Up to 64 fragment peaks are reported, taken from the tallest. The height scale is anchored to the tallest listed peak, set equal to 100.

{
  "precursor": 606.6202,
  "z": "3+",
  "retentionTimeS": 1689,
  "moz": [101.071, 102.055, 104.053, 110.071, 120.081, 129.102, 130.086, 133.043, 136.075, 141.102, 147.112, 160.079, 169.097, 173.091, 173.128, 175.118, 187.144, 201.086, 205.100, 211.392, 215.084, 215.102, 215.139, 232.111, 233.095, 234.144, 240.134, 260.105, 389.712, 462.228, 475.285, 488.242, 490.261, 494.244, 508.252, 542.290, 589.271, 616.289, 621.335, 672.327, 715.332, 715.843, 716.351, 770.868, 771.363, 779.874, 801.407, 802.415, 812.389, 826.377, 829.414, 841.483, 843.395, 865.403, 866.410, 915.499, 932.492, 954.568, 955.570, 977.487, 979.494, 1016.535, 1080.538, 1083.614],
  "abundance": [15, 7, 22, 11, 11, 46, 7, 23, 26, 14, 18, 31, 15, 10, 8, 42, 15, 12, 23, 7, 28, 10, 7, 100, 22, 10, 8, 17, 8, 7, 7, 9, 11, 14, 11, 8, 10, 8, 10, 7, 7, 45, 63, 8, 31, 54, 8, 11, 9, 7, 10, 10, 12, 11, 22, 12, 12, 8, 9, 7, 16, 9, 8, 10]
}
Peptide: C(+57.02)VQSLQDRDPESLDR
Conf.: firm, 99%
Chemical formula: C72H120N24O29S | Theoretical neutral mass: 1816.8374 Da | Error: +0.8 ppm | Share of listed intensity explained: 42% | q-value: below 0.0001 | Order taken from the database: L5-Q6, D7-R8, D9-E11, S12-D14
Marked peaks: 101.07 = immonium Q, 102.06 = immonium E, 133.04 = a1, 175.12 = y1, 232.11 = a2, 260.11 = b2, 490.26 = y4, 494.24 = b8^2, 672.33 = y11^2, 715.84 = y12^2, 716.35 = b6, 770.87 = y13-H2O^2, 771.36 = y13-NH3^2, 779.87 = y13^2, 829.41 = y14^2
Probably mixed in: KELGNAPLTIR, 2+, precursor 606.36. Ions: 542.29 = b5, 841.48 = y8, 954.57 = y9, 1083.61 = y10

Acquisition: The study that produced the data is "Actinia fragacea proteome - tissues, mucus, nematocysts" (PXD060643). The sample under study is from Actinia fragacea. Conditions of this sample: material: nematocysts; extract: SDT buffer protein extract, trypsin digest. Protease used: trypsin. The instrument was Q Exactive HF.